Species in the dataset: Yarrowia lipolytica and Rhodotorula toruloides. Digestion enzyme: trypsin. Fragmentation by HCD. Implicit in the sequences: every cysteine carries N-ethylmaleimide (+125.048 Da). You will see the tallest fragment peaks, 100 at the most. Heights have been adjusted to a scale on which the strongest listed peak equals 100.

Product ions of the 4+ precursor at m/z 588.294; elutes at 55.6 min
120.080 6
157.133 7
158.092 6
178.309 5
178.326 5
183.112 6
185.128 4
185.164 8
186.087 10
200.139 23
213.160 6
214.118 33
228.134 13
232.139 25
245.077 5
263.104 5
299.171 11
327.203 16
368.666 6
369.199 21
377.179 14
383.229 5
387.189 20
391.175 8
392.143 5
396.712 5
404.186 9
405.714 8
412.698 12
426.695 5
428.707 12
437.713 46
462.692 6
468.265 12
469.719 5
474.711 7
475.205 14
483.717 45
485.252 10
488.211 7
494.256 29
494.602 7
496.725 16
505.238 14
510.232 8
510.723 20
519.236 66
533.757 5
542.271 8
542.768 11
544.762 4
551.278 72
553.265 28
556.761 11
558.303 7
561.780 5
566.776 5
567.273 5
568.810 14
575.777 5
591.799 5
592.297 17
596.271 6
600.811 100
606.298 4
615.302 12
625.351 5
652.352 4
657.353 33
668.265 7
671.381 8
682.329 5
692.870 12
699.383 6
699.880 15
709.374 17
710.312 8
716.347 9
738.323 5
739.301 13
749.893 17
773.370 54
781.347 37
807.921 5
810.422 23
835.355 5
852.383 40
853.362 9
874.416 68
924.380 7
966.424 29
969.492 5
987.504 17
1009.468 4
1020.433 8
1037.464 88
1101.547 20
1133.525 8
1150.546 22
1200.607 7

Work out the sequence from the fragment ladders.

The neutral mass calculated from the precursor m/z 588.294 and charge 4+ is 2349.147 Da.

Starting from water plus a proton (19.018), the y series reads from the C-terminus:
y2 232.139: +213.121 = possibly G + R, or N + V (order not shown)
y3 369.199: +137.060 = H
y4 468.265: +99.066 = V
y5 615.302: +147.037 = M(+15.99)
y6 716.347: +101.045 = T
y7 773.370: +57.023 = G
y8 874.416: +101.046 = T
y9 987.504: +113.088 = L/I
y10 1101.547: +114.043 = N
y11 1200.607: +99.060 = V
The whole peptide (MH+) lies 1149.55 above the last y ion, matching an open gap

The b series goes from the N-terminus, and its starting value is a proton (1.007):
b 596.271: +595.264 = an open gap
b 710.312: +114.041 = N
b 781.347: +71.035 = A
b 852.383: +71.036 = A
b 966.424: +114.041 = N
b 1037.464: +71.040 = A
b 1150.546: +113.082 = L/I

Sequence with mass gaps: <gap 595.264>NAANALVNLTGTM(+15.99)VH<gap 213.121>. Any L could be I.

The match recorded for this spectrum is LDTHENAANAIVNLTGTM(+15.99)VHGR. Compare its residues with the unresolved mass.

LDTHE weighs 595.260, for the gap of 595.264.
GR weighs 213.123, for the gap of 213.121.
Whole peptide: calculated 2349.150 Da, measured 2349.147.

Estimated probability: 99%
Fragment ions: int. AI-CO = 157.133, y1-NH3 = 158.092, int. AI = 185.128, int. IV-CO = 185.164, int. NA = 186.087, int. NL-CO = 200.139, int. IV = 213.160, int. VN = 214.118, int. NL = 228.134, y2 = 232.139, int. NAI = 299.171, int. IVN = 327.203, y3 = 369.199, y7^2+ = 387.189, b7^2+ = 391.175, y8-CH4SO^2+ = 405.714, b8^2+ = 426.695, y8-H2O^2+ = 428.707, y8^2+ = 437.713, y4 = 468.265, b9-H2O^2+ = 474.711, b9-NH3^2+ = 475.205, b9^2+ = 483.717, y9-H2O^2+ = 485.252, y9^2+ = 494.256, b10-H2O^2+ = 510.232, b10-NH3^2+ = 510.723, b10^2+ = 519.236, y10-H2O^2+ = 542.271, y10-NH3^2+ = 542.768, y10^2+ = 551.278, b11-H2O^2+ = 566.776, b11-H2O^2+ M+1 = 567.273, y11-CH4SO^2+ = 568.810, b11^2+ = 575.777, y11-H2O^2+ = 591.799, y11-NH3^2+ = 592.297, b5 = 596.271, y11^2+ = 600.811, y5 = 615.302, y12-CH4SO^2+ = 625.351, y6-CH4SO = 652.352, y12^2+ = 657.353, b13^2+ = 682.329, y13^2+ = 692.870, y7-CH4SO = 709.374, b6 = 710.312, y6 = 716.347, y14^2+ = 749.893, y7 = 773.370, b7 = 781.347, y8-CH4SO = 810.422, b8-NH3 = 835.355, b8 = 852.383, y8 = 874.416, b9 = 966.424, y9-H2O = 969.492, y9 = 987.504, a10 = 1009.468, b10-NH3 = 1020.433, b10 = 1037.464, y10 = 1101.547, b11-NH3 = 1133.525, b11 = 1150.546, y11 = 1200.607